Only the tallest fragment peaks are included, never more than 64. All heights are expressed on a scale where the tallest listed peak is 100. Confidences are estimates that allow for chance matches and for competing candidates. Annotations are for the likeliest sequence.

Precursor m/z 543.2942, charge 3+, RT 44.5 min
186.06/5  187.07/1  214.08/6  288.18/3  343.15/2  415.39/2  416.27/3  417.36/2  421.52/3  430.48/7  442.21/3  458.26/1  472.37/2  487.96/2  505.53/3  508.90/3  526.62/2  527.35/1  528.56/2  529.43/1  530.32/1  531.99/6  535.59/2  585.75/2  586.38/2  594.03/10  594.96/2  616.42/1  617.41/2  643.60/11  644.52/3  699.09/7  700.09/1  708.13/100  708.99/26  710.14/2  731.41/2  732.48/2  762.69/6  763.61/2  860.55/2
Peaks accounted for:
288.18: y2
415.39: y7 2+
594.03: y10 2+
643.60: y11 2+
708.13: y12 2+
214.08: b2
343.15: b3
442.21: b4
186.06: a2
Leading candidate: NVEVIEDDKQGIIR (prob. 99%)
Precursor mass error: +1.9 ppm | Cleavages seen: 5 of 13 | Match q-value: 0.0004

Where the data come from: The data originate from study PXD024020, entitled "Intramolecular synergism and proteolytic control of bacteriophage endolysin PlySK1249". Species listed for the study: Streptococcus agalactiae FSL S3-026 and Streptococcus dysgalactiae subsp. equisimilis SK1249. The protease used was trypsin. Low-resolution MS/MS; allow 0.5 m/z on fragment masses.